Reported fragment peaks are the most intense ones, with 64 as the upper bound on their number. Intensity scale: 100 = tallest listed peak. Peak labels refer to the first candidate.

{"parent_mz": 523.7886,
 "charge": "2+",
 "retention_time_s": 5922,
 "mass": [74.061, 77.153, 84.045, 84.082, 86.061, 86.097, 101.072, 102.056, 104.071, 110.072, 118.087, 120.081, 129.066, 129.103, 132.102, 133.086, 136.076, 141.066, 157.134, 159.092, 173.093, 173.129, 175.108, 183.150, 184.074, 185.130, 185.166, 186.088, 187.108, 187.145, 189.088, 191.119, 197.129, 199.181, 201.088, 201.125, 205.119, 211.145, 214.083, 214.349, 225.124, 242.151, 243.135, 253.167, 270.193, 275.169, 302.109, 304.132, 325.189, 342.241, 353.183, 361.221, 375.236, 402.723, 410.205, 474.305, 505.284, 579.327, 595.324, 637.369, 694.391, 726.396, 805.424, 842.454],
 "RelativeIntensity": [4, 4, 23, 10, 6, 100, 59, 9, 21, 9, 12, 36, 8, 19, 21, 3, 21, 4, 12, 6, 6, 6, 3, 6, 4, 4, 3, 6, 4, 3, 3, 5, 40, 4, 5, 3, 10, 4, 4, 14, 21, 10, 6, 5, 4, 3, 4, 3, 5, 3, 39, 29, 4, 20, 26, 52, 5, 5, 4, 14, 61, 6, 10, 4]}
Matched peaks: y1 at 118.087 | y2 at 205.119 | y3 at 361.221 | y4 at 474.305 | y5 at 637.369 | y6 at 694.391 | b2 at 225.124 | b3 at 353.183 | b4 at 410.205 | b7 at 842.454 | y2-18 at 187.108 | y7-17 at 805.424 | y7-18^2 at 402.723 | a1 at 84.045 | a2 at 197.129 | a3 at 325.189 | int QG at 186.088 | int LQ at 242.151 | int LR at 270.193 | imm L/I at 86.097 | imm Q at 101.072 | imm Y at 136.076
Putative peptide: (-17.03)-QLQGYLRSV
Confidence: 99%
Could also be: none found
Calculated mass: 1045.5556 Da | Precursor error: +6.7 ppm | Share of listed intensity explained: 65% | Backbone bonds with an ion: 7 of 8 | Protein: Large ribosomal subunit protein eL6 (RPL6, Q02878) | Residues whose order the peaks leave open: Q1-L2

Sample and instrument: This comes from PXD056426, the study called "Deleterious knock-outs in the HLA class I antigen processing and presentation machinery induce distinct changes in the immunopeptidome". Material from Homo sapiens was analysed. The sample: strain: HAP1; material: cultured cells; extract: HLA class I immunopeptides (W6/32 immunoprecipitation). No protease was used to prepare these peptides. These are HCD spectra acquired on Q Exactive HF.